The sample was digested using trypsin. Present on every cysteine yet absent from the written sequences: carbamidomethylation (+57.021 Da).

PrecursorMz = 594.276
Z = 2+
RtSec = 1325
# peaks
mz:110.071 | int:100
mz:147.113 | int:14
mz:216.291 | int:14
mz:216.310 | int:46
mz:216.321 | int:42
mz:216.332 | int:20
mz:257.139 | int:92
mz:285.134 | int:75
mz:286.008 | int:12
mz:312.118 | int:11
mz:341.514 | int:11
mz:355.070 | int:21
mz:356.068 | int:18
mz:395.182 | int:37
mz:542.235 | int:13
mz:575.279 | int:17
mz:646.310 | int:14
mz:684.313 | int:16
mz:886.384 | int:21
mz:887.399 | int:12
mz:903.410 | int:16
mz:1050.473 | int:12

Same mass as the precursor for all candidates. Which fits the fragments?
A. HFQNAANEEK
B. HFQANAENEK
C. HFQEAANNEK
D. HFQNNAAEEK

C, peptide HFQEAANNEK. For the b and y ions, the match counts are 4 for A, 4 for B, 8 for C and 4 for D.

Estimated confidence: secure
Peaks accounted for: 147.113 y1, 575.279 y5, 646.310 y6, 903.410 y8, 1050.473 y9, 285.134 b2, 542.235 b4, 684.313 b6, 886.384 y8-17, 395.182 b3-18, 257.139 a2, 110.071 imm H